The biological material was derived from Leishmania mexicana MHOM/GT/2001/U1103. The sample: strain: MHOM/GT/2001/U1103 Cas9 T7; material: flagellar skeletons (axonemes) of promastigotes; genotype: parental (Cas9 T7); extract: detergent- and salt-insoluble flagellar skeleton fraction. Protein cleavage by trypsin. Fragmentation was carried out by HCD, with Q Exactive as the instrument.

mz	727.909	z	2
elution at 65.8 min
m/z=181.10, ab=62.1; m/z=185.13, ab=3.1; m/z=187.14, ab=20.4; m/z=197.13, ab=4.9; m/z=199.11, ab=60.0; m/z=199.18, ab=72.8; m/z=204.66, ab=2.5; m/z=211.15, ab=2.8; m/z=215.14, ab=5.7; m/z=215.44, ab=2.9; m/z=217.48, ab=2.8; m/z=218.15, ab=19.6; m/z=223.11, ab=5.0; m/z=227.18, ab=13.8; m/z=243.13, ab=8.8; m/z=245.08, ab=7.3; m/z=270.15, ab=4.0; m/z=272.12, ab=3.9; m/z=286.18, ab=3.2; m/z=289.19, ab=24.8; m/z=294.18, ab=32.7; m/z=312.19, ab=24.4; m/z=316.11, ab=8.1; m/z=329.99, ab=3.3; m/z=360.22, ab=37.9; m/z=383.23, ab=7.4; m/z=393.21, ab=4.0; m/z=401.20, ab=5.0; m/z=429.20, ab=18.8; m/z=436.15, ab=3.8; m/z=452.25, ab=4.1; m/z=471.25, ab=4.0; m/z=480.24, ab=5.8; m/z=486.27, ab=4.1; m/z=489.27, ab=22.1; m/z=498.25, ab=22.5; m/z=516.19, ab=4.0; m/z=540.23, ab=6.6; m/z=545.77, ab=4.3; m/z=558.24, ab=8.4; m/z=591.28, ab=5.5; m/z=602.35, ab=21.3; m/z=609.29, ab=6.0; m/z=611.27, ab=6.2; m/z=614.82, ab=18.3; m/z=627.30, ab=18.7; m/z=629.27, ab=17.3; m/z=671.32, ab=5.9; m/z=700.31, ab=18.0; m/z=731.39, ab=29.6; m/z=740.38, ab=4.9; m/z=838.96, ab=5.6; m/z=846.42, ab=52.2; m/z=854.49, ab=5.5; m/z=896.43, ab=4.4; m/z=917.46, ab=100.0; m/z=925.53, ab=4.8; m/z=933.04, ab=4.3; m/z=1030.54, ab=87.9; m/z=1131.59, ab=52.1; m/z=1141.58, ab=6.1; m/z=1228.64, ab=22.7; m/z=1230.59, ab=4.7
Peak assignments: 181.10 [internal-PT-H2O], 185.13 [internal-LA], 187.14 [internal-TL-CO], 197.13 [internal-TL-H2O], 199.11 [internal-PT], 199.18 [a2+], 211.15 [internal-IP], 215.14 [internal-TL], 218.15 [y2+], 227.18 [b2+], 243.13 [internal-EI], 245.08 [internal-DE], 272.12 [internal-EAA], 286.18 [internal-TLA], 289.19 [y3+], 294.18 [internal-IPT-H2O], 312.19 [internal-IPT], 316.11 [internal-ADE], 360.22 [y4+], 383.23 [internal-PTLA], 401.20 [internal-TLAD], 429.20 [internal-LADE], 471.25 [y5-H2O+], 489.27 [y5+], 498.25 [internal-PTLAD], 602.35 [y6+], 614.82 [y12++], 627.30 [internal-PTLADE], 731.39 [y7+], 846.42 [y8+], 917.46 [y9+], 1030.54 [y10+], 1131.59 [y11+], 1228.64 [y12+]
Putative peptide: LIPTLADEIEAAAK
Assignment confidence: 99%
Protein match: Uncharacterized protein (LMXM_08_0960, E9AMH0); Taxon: Leishmania mexicana; Observed mass: 1453.803 Da